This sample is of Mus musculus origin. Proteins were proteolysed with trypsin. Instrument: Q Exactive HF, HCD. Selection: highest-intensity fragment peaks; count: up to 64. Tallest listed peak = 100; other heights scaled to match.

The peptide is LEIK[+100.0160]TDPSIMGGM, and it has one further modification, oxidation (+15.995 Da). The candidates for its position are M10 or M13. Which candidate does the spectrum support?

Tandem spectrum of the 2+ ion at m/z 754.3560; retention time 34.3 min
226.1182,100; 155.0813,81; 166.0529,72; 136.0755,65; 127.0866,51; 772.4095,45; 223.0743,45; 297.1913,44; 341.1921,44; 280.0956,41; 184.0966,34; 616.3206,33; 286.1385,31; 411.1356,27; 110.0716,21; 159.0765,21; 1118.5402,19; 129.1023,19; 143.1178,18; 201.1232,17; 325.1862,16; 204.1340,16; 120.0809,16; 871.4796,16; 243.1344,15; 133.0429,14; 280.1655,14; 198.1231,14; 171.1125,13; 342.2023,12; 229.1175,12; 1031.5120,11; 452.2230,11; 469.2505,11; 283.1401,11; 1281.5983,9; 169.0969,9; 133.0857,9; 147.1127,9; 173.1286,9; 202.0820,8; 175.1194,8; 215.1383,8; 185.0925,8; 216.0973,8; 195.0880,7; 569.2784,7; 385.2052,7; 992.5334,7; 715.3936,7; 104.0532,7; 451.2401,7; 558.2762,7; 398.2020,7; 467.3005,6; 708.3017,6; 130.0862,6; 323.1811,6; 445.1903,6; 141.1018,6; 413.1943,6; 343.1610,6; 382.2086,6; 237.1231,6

The assignment to M13 agrees with y1 at 166.0529, y2 at 223.0743 and y3 at 280.0956, while the assignment to M10 does not. The modified residue is M13: LEIK[+100.0160]TDPSIMGGM[+15.9949].

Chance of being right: 90%
Annotation: 166.05 = y1, 223.07 = y2, 280.10 = y3, 411.14 = y4, 708.30 = y7, 243.13 = b2, 159.08 = y2-64, 216.10 = y3-64, 215.14 = a2, 104.05 = immonium M